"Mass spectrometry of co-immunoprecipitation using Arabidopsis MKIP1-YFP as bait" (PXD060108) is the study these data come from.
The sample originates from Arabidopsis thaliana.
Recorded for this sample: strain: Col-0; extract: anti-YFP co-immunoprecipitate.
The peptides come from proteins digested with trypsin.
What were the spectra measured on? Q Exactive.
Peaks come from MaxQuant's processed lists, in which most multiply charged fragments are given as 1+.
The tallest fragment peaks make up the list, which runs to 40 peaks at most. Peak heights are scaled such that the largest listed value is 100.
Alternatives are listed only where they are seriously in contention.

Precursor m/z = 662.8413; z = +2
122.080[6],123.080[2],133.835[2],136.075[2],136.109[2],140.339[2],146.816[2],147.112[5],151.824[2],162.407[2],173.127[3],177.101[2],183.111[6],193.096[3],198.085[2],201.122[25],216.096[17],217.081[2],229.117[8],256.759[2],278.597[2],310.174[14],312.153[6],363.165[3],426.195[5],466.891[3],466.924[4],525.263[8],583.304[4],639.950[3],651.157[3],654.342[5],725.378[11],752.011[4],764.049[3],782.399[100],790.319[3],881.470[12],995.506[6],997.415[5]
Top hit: EVTNVGAASSVYK
Estimated confidence: 99%
Could also be: none close
Calculated monoisotopic mass: 1323.6670 Da
Mass error: +0.8 ppm
Matched intensity: 76%
Bond coverage: 9 of 12
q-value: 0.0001
Neutral mass: 1323.668 Da
Marked peaks: 147.112 = y1; 310.174 = y2; 583.304 = y5; 654.342 = y6; 725.378 = y7; 782.399 = y8; 881.470 = y9; 995.506 = y10; 229.117 = b2; 312.153 = b3-H2O; 426.195 = b4-H2O; 525.263 = b5-H2O; 201.122 = a2; 198.085 = int. TN-H2O; 216.096 = int. TN; 136.075 = imm Y